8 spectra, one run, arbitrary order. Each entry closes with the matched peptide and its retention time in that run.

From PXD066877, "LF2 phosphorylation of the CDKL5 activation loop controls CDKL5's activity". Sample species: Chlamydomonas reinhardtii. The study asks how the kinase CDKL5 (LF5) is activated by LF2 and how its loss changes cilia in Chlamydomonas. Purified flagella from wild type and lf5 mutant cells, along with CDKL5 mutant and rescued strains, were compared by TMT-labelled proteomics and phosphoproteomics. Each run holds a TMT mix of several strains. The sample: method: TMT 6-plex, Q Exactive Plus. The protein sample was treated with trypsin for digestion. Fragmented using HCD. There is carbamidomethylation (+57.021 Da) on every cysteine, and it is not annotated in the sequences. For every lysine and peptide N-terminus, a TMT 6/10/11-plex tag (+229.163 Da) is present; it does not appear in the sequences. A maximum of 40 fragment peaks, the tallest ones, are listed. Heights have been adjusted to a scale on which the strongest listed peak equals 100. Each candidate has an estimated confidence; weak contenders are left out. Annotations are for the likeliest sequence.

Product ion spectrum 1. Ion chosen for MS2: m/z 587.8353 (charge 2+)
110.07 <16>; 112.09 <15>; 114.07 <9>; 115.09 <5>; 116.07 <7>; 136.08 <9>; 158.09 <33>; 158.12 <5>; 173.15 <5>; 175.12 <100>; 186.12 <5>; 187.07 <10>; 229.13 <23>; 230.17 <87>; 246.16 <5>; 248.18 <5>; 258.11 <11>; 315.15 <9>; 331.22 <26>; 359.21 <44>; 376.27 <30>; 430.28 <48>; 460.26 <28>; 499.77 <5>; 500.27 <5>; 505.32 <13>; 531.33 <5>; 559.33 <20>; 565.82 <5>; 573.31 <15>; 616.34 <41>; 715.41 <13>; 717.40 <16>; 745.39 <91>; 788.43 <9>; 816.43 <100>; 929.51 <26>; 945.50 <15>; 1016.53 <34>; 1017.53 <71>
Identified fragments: 175.12 is y1, 246.16 is y2, 430.28 is y4, 715.41 is y7, 359.21 is b1, 460.26 is b2, 559.33 is b3, 616.34 is b4, 745.39 is b5, 816.43 is b6, 929.51 is b7, 158.09 is y1-NH3, 229.13 is y2-NH3, 331.22 is a1, 531.33 is a3, 717.40 is a5, 788.43 is a6, 187.07 is GE internal, 258.11 is GEA internal, 112.09 is imm. R-NH3, 230.17 is whole tag
Top hit: ETVGEALAR
Estimated probability: 99%
tR = 191.8 min

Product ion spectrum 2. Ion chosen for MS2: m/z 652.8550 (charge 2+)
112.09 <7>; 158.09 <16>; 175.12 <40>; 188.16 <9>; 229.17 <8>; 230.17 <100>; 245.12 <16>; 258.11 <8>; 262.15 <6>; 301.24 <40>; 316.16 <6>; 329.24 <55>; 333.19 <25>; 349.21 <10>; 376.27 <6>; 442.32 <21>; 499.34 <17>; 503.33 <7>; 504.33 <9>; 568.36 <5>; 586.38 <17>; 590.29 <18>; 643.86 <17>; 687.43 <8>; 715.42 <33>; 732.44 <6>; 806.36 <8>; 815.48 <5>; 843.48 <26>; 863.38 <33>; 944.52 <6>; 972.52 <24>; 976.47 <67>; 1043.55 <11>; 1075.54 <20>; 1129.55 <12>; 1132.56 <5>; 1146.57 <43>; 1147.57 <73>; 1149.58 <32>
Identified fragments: 175.12 is y1, 262.15 is y2, 333.19 is y3, 590.29 is y5, 806.36 is y7, 863.38 is y8, 976.47 is y9, 329.24 is b1, 442.32 is b2, 499.34 is b3, 586.38 is b4, 715.42 is b5, 843.48 is b6, 972.52 is b7, 1043.55 is b8, 158.09 is y1-NH3, 245.12 is y2-NH3, 316.16 is y3-NH3, 568.36 is b4-H2O, 301.24 is a1, 687.43 is a5, 815.48 is a6, 944.52 is a7, 258.11 is EQ internal, 112.09 is imm. R-NH3, 230.17 is whole tag
Top hit: VLGSEQEASR
Estimated probability: 99%
tR = 155.7 min

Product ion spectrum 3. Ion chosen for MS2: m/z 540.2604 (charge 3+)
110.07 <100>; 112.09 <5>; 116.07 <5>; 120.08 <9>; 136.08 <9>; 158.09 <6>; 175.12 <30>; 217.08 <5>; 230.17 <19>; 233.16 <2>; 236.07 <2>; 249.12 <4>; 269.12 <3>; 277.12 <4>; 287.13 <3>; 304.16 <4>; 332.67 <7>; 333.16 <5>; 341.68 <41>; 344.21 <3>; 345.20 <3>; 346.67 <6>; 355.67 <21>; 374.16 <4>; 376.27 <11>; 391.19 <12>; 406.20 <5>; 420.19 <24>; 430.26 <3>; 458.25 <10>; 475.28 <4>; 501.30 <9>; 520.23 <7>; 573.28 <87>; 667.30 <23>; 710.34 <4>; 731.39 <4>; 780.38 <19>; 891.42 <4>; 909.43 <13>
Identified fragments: 175.12 is y1, 304.16 is y2, 391.19 is y3, 520.23 is y4, 667.30 is y5, 780.38 is y6, 909.43 is y7, 344.21 is b2, 458.25 is b3, 573.28 is b4, 710.34 is b5, 355.67 is b5++, 420.19 is b6++, 158.09 is y1-NH3, 287.13 is y2-NH3, 374.16 is y3-NH3, 891.42 is y7-H2O, 346.67 is b5-H2O++, 430.26 is a3, 217.08 is ES internal, 249.12 is FE-CO internal, 277.12 is FE internal, 110.07 is imm. H, 112.09 is imm. R-NH3, 120.08 is imm. F, 230.17 is whole tag
Top hit: GGNDHEIFESER
Estimated probability: 99%
tR = 161.4 min

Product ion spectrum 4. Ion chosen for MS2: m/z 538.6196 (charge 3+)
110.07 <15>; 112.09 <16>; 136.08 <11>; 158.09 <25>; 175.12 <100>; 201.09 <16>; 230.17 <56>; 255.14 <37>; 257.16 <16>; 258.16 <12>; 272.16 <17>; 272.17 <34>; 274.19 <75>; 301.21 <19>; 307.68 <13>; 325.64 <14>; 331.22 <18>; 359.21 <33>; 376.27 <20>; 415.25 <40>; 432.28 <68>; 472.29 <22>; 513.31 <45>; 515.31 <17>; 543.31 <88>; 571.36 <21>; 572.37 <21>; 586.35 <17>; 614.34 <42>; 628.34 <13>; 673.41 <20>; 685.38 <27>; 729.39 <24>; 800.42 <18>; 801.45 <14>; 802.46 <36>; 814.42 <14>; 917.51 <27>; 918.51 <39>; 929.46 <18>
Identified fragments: 175.12 is y1, 272.17 is y2, 513.31 is y4, 257.16 is y4++, 628.34 is y5, 729.39 is y6, 800.42 is y7, 929.46 is y8, 301.21 is b1, 415.25 is b2, 543.31 is b3, 614.34 is b4, 685.38 is b5, 814.42 is b6, 158.09 is y1-NH3, 255.14 is y2-NH3, 515.31 is a3, 586.35 is a4, 201.09 is AE internal, 112.09 is imm. R-NH3, 230.17 is whole tag
Top hit: ANQAAEATDQLPR
Estimated probability: 99%
tR = 192.5 min

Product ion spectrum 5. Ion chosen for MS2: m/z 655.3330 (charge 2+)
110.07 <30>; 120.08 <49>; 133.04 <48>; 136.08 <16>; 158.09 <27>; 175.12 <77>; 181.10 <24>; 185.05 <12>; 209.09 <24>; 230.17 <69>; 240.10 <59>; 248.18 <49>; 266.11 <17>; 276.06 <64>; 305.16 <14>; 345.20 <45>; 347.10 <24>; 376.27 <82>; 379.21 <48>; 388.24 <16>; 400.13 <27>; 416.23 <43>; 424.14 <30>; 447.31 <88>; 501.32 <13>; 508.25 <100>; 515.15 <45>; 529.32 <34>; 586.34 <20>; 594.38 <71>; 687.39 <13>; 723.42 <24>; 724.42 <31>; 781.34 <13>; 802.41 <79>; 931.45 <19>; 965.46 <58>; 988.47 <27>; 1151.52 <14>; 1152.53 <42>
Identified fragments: 175.12 is y1, 379.21 is y3, 508.25 is y4, 781.34 is y7, 965.46 is y9, 345.20 is b1, 416.23 is b2, 529.32 is b3, 586.34 is b4, 687.39 is b5, 802.41 is b6, 931.45 is b7, 988.47 is b8, 158.09 is y1-NH3, 305.16 is y2-NH3, 388.24 is a2, 501.32 is a3, 120.08 is imm. F, 230.17 is whole tag
Top hit: DALGTDEGFR
Estimated probability: 99%
tR = 211.9 min

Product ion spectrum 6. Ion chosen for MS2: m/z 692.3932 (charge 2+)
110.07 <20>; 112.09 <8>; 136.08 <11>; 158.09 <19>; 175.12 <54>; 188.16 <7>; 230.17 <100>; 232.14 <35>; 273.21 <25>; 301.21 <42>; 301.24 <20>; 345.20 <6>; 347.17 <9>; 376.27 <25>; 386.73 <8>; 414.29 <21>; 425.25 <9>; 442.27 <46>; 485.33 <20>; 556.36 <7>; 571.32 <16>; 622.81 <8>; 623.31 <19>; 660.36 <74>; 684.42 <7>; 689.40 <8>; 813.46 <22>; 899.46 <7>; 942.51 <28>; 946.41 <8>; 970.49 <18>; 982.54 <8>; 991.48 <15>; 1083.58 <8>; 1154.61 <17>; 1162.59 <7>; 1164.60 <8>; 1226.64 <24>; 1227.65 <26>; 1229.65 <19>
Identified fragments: 175.12 is y1, 232.14 is y2, 442.27 is y4, 571.32 is y5, 899.46 is y8, 970.49 is y9, 1083.58 is y10, 301.21 is b1, 414.29 is b2, 485.33 is b3, 556.36 is b4, 684.42 is b5, 813.46 is b6, 942.51 is b7, 158.09 is y1-NH3, 425.25 is y4-NH3, 273.21 is a1, 112.09 is imm. R-NH3, 230.17 is whole tag
Top hit: AIAAQEEPLGR
Estimated probability: 99%
tR = 198.4 min

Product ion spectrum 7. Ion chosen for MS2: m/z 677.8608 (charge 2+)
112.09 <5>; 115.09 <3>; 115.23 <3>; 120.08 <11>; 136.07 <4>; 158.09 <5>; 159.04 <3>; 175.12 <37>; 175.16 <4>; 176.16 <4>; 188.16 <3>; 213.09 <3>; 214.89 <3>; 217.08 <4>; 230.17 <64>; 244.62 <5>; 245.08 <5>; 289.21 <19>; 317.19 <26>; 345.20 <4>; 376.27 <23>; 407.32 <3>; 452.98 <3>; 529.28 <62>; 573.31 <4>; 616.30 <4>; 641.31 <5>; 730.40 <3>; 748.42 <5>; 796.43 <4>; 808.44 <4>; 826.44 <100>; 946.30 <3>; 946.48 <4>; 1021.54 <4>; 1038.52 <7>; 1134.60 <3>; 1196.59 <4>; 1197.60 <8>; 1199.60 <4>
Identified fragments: 175.12 is y1, 317.19 is y3, 616.30 is y6, 529.28 is b3, 826.44 is b6, 1038.52 is b8, 158.09 is y1-NH3, 808.44 is b6-H2O, 289.21 is a1, 213.09 is PD internal, 112.09 is imm. R-NH3, 230.17 is whole tag
Top hit: SPDPLSPDAAR
Estimated probability: 85%
tR = 188.0 min

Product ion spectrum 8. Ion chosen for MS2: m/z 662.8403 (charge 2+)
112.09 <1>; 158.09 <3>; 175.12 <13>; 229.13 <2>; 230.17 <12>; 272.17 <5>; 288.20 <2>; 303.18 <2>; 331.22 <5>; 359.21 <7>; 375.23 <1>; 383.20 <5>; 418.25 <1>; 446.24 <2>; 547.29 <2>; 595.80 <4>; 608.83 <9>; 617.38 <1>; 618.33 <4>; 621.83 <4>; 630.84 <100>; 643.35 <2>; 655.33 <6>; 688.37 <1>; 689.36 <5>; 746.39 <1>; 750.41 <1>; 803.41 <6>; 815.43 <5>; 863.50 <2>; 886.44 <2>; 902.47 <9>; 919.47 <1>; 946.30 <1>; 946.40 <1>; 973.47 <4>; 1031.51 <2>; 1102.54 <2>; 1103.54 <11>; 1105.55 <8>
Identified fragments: 175.12 is y1, 288.20 is y2, 375.23 is y3, 359.21 is b1, 446.24 is b2, 547.29 is b3, 618.33 is b4, 689.36 is b5, 746.39 is b6, 803.41 is b7, 158.09 is y1-NH3, 643.35 is y7-CH4SO, 815.43 is y9-CH4SO, 902.47 is y10-CH4SO, 886.44 is b8-CH4SO, 973.47 is b9-CH4SO, 331.22 is a1, 418.25 is a2, 630.84 is precursor-CH4SO++, 112.09 is imm. R-NH3, 230.17 is whole tag
Top hit: ESTAAGGM(ox)SLR
Estimated probability: 99%
tR = 126.7 min